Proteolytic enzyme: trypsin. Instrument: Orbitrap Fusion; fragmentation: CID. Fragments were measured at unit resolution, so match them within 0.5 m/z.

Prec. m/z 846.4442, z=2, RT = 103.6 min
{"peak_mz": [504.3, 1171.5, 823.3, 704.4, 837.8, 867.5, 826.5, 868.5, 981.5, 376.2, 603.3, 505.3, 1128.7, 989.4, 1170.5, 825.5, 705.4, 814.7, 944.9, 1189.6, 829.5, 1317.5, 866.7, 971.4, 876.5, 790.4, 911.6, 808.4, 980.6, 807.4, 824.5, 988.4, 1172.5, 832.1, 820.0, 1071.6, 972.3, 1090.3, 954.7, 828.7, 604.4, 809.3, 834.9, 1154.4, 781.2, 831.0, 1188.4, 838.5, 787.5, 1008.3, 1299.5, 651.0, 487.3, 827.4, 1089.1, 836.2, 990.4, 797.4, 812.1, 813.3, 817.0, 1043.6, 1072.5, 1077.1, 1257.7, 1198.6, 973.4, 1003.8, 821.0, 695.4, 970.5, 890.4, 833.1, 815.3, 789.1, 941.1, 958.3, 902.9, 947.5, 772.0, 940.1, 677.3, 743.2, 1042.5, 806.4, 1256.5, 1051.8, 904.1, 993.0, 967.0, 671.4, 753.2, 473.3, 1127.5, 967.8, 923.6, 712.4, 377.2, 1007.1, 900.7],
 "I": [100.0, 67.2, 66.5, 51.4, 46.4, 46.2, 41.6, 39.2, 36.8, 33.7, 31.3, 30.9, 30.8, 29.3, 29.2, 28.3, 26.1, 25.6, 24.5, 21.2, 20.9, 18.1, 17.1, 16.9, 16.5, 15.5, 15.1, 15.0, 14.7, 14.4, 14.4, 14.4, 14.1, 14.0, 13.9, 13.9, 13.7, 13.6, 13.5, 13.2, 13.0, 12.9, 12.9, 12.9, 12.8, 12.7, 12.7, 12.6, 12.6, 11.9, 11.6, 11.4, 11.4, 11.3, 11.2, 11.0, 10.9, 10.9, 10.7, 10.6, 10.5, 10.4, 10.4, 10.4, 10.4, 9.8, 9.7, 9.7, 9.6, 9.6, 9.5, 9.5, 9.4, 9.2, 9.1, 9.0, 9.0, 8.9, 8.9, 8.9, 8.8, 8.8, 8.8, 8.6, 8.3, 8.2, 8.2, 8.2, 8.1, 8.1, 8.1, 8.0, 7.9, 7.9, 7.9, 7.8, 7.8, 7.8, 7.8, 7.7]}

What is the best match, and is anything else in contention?
NGTYEFLYTVQK(+229.16)
Probability correct: 99%

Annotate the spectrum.
y(1) 376.2; y(2) 504.3; y(3) 603.3; y(4) 704.4; y(5) 867.5; y(6) 980.6; y(7) 1127.5; b(6) 712.4; b(8) 988.4; y(2)-NH3 487.3; b(8)-NH3 971.4; b(10)-H2O 1170.5; b(10)-NH3 1171.5; precursor-H2O++ 837.8; y(1) 13C 377.2; y(2) 13C 505.3; y(3) 13C 604.4; y(4) 13C 705.4; b(10)-NH3 13C 1172.5

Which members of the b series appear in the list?
b6 and b8.

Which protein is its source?
Tripartite motif-containing protein 2 (TRIM2, Q9C040), residues 386 to 397.

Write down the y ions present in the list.
y1, y2, y3, y4, y5, y6 and y7.

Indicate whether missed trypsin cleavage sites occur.
Zero missed sites.